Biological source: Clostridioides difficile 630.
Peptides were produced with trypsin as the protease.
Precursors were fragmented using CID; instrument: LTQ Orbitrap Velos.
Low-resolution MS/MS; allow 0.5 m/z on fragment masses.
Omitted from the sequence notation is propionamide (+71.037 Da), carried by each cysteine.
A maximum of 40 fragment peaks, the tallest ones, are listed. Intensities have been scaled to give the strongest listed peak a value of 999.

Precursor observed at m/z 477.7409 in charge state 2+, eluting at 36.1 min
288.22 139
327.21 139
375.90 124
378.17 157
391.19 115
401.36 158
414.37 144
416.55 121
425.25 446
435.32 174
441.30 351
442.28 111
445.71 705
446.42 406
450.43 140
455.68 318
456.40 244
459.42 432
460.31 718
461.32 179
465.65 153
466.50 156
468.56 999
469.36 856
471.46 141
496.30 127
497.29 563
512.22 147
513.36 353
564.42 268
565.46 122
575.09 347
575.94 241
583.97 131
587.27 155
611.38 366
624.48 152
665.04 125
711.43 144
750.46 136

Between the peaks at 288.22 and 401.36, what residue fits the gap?
The gap equals 113.14 and corresponds to leucine or isoleucine (L/I), which has a residue mass of 113.08.

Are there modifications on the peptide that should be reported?
Yes, the peptide is modified: oxidation on M1.

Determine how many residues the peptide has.
A total of 8 residues.

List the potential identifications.
M[Oxidation]GGEYILR (confidence 0.95)

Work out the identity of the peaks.
y2 288.22 | y6++ 375.90 | b4 391.19 | y3 401.36 | prec-H2O++ 468.56 | y4 564.42 | y4 M+1 565.46 | y6 750.46

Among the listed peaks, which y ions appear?
y2, y3, y4 and y6.

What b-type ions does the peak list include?
b4.